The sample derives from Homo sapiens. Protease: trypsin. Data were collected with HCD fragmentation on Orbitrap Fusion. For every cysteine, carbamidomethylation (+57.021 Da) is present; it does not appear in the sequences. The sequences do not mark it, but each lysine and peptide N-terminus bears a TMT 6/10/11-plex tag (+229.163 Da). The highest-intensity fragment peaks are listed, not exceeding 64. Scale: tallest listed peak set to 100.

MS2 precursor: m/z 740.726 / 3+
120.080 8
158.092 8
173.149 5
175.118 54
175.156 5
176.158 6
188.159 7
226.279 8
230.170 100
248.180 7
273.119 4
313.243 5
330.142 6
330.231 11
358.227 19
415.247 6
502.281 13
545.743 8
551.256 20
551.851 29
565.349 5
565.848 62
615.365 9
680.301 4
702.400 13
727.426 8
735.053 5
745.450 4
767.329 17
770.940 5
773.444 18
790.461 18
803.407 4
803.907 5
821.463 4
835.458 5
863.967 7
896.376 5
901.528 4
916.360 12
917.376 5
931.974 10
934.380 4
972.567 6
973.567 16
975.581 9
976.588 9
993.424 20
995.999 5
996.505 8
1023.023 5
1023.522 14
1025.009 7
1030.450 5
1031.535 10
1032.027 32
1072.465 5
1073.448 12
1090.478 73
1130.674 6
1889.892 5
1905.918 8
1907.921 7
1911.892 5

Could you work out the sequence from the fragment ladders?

The uncharged mass of the precursor at m/z 740.726 (3+) is 2219.156 Da.

y series, read from the C-terminus, beginning at water plus a proton (19.018):
y1 175.118: +156.100 = R
y? 551.256: +376.138 = a gap (residues unknown)
y? 680.301: +129.045 = E
y? 767.329: +87.028 = S
y? 896.376: +129.047 = E
y? 993.424: +97.048 = P
y? 1090.478: +97.054 = P
MH+ minus the last y ion: 1129.69 = a gap (residues unknown)

Take a proton (1.007) as the start and read the b series from the N-terminus:
b1 358.227: +357.220 = Q with the terminal +229.16
b2 415.247: +57.020 = G
b3 502.281: +87.034 = S
b4 615.365: +113.084 = L/I
b5 702.400: +87.035 = S

Given the precursor mass, the b ion at 702.400 and the y ion at 1090.478 break bonds that are 428.29 apart: a gap, perhaps A + K(+229.16)

Putting the steps together: QGSLS[gap 428.29]PPESE[gap 376.138]R. This is not a full sequence. Mass does not tell L from I, so L stands for either.

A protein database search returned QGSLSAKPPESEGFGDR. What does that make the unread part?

428.29: AK(tmt), 428.295 by calculation
376.138: GFGD, 376.138 by calculation
The whole peptide comes to 2219.159 Da, against 2219.156 measured.

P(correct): 99%
Ions assigned: 175.118 [y1]; 551.256 [y5]; 680.301 [y6]; 767.329 [y7]; 896.376 [y8]; 993.424 [y9]; 1090.478 [y10]; 545.743 [y10(2+)]; 803.407 [y13(2+)]; 931.974 [y16(2+)]; 358.227 [b1]; 415.247 [b2]; 502.281 [b3]; 615.365 [b4]; 702.400 [b5]; 565.848 [b7(2+)]; 727.426 [b10(2+)]; 770.940 [b11(2+)]; 835.458 [b12(2+)]; 863.967 [b13(2+)]; 1023.522 [b16(2+)]; 158.092 [y1-NH3]; 273.119 [y2-NH3]; 330.142 [y3-NH3]; 1072.465 [y10-H2O]; 1073.448 [y10-NH3]; 330.231 [a1]; 735.053 [precursor-NH3(3+)]; 120.080 [imm. F]; 230.170 [whole tag]; 803.907 [y13(2+)+i]